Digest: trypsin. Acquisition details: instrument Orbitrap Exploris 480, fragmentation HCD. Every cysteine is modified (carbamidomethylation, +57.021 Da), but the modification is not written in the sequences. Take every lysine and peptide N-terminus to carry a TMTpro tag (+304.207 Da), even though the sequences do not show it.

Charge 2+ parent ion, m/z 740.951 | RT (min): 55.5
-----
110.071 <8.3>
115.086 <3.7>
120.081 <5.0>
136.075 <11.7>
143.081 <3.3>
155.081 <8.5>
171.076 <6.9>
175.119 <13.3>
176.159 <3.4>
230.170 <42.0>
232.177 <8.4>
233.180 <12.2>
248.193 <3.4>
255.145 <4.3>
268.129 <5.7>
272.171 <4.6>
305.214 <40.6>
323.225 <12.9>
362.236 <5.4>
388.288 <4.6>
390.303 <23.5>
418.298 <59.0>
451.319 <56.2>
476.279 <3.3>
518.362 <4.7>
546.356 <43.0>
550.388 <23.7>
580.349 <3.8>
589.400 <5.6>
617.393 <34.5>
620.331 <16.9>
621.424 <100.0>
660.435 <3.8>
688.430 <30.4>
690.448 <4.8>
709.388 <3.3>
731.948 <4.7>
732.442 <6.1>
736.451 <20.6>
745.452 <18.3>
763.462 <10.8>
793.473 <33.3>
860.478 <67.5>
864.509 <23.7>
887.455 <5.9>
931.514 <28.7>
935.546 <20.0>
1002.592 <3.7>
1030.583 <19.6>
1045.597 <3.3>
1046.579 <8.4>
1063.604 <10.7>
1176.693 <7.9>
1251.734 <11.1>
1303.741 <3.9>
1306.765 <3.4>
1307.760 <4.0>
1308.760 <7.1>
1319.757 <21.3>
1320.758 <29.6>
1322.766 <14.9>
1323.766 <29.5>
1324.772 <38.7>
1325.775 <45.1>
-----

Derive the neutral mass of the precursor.
From (m/z − 1.00728) × 2 we get 1479.887 Da.

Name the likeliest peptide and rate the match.
LQAAGN[Deamidated]AVK, probability 0.99

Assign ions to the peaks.
ion	m/z
internal AA-CO	115.086
internal AA	143.081
whole tag	305.214
a1	390.303
b1	418.298
y1	451.319
a2	518.362
b2	546.356
y2	550.388
a3	589.400
b3	617.393
y3	621.424
a4	660.435
b4	688.430
p-H2O^2+	731.948
p-NH3^2+	732.442
y4	736.451
b5	745.452
y5	793.473
b6	860.478
y6	864.509
b7	931.514
y7	935.546
a8	1002.592
b8	1030.583
y8-NH3	1046.579
y8	1063.604

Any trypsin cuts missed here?
No missed cleavages.

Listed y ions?
y1, y2, y3, y4, y5, y6, y7 and y8.

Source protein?
Talin-1 (TLN1, Q9Y490), residues 2456 to 2464 (shared; other genes: 1).